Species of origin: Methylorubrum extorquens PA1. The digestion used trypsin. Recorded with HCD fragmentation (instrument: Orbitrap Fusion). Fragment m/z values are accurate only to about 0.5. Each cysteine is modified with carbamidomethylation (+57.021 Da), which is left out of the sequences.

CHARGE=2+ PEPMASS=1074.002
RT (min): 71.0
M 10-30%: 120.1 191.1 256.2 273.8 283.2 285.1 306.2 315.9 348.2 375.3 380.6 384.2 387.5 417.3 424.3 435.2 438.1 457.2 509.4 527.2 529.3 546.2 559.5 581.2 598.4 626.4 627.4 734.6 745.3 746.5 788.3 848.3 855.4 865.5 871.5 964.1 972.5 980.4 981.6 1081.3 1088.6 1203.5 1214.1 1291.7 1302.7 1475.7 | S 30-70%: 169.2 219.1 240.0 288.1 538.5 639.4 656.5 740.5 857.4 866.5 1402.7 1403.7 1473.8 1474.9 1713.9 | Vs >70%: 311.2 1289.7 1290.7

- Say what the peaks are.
    120.1 imm F
  191.1 a2
  219.1 b2
  288.1 b3-H2O
  306.2 b3
  375.3 y3
  417.3 b4-H2O
  435.2 b4
  538.5 y4
  639.4 y5
  740.5 y6
  745.3 b8
  857.4 y16^2
  871.5 y7
  972.5 y8
  1289.7 y11
  1402.7 y12
  1473.8 y13
  1474.9 y13 iso1

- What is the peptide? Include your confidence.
  AFSEPAAAISDDTMTTYVTR
Posterior probability: 99%

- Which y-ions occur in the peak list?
  y3, y4, y5, y6, y7, y8, y11, y12, y13 and y16.

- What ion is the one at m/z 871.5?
  mz=871.5; ion=y7; description=the last 7 residues (MTTYVTR), charge 1+

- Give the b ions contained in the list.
  b2, b3, b4 and b8.

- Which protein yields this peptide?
  Bifunctional enzyme IspD/IspF (ispDF, A0AAX3WBI1), residues 253 to 272.